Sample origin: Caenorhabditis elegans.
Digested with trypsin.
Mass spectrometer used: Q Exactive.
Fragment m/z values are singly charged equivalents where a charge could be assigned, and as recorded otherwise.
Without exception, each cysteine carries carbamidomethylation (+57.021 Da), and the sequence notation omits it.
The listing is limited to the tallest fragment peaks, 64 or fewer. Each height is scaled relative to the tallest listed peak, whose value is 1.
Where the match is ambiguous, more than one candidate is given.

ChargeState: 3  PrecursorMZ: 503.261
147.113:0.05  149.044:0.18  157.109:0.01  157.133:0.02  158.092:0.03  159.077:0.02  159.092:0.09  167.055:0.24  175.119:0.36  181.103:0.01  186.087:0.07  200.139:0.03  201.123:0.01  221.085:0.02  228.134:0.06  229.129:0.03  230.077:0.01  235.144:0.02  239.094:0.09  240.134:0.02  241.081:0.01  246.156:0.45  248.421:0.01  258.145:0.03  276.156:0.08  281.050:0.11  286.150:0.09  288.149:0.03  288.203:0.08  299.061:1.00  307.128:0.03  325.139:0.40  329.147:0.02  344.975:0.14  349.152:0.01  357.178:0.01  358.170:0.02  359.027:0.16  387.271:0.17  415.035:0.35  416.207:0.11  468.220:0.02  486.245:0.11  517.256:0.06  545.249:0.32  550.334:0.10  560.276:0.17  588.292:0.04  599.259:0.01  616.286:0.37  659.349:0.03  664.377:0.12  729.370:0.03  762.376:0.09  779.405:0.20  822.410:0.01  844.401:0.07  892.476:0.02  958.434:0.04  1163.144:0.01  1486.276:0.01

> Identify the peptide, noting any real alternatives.
RMQEALDNYVIR
Match probability: 99%

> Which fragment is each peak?
y1-H2O = 157.109; y1-NH3 = 158.092; y1 = 175.119; b2 = 288.149; y2 = 288.203; QEA internal = 329.147; y3 = 387.271; b3 = 416.207; a4 = 517.256; b4 = 545.249; y4 = 550.334; a5 = 588.292; b5-NH3 = 599.259; b5 = 616.286; y5 = 664.377; b6 = 729.370; y6-NH3 = 762.376; y6 = 779.405; b7 = 844.401; b8 = 958.434

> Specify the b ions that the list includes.
b2, b3, b4, b5, b6, b7 and b8.

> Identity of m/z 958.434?
m/z 958.434 is b8: the first 8 residues (RMQEALDN), charge 1+.